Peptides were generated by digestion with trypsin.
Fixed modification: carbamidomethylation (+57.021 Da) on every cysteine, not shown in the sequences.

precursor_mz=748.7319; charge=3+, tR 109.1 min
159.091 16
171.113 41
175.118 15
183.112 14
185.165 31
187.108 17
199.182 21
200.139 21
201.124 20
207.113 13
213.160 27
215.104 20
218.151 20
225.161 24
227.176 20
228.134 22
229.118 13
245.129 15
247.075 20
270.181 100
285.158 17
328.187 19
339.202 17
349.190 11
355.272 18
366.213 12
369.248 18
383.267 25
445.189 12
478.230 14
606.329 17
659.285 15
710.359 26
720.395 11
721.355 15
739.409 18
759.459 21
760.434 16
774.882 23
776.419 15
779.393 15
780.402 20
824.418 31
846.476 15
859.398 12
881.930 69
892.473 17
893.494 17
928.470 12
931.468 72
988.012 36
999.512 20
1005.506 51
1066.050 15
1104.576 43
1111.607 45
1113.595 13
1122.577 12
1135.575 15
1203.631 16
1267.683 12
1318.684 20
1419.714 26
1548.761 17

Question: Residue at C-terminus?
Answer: K (lysine).

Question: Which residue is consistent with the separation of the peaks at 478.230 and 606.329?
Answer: They sit 128.099 apart, and that matches lysine (K) (residue mass 128.095).

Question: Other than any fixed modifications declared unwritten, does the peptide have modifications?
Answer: No reportable modification.

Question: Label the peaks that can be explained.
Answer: 218.151 -> y_2 | 349.190 -> y_3 | 478.230 -> y_4 | 606.329 -> y_5 | 1005.506 -> y_9 | 1104.576 -> y_10 | 1203.631 -> y_11 | 1318.684 -> y_12 | 1419.714 -> y_13 | 710.359 -> y_13²⁺ | 1548.761 -> y_14 | 774.882 -> y_14²⁺ | 824.418 -> y_15²⁺ | 881.930 -> y_16²⁺ | 931.468 -> y_17²⁺ | 988.012 -> y_18²⁺ | 1066.050 -> y_20²⁺ | 171.113 -> b_2 | 270.181 -> b_3 | 383.267 -> b_4 | 200.139 -> y_2-H2O | 201.124 -> y_2-NH3 | 355.272 -> a_4 | 185.165 -> int. VL-CO | 187.108 -> int. VD-CO | 213.160 -> int. VL | 215.104 -> int. VD | 229.118 -> int. VE | 328.187 -> int. LVD | 369.248 -> int. GVLV

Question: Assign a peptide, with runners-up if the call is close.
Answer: {"IGVLVDVETDVVNDAVKEMAK": "99%"}